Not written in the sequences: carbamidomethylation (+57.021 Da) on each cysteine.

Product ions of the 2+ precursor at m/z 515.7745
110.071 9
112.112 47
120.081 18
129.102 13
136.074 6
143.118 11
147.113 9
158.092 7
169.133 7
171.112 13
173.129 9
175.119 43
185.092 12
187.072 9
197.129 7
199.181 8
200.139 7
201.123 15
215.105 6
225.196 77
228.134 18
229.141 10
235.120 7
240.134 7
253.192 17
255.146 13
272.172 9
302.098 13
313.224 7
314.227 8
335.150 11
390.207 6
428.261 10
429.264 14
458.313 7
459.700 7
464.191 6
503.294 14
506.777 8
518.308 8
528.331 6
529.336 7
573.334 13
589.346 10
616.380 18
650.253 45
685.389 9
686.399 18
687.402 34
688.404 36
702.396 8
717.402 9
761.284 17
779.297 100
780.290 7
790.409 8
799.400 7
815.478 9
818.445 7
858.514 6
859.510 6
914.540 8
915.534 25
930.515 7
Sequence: GEDILITGGR - very likely
Chemical formula: C43H75N13O16 | Theoretical neutral mass: 1029.5455 Da | Precursor mass error: -10.7 ppm | Intensity explained: 12% | Backbone bonds with an ion: 6 of 9
Assignments:
y1-NH3	158.092
y1	175.119
b2	187.072
b3	302.098
y4	390.207
y5	503.294
precursor-H2O^2	506.777
y6	616.380

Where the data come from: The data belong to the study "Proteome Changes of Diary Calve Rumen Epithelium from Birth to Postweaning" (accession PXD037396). This sample is of Bos taurus origin. Sample conditions: strain: Holstein; material: rumen epithelium. The protease used was trypsin. These are HCD spectra acquired on Q Exactive HF.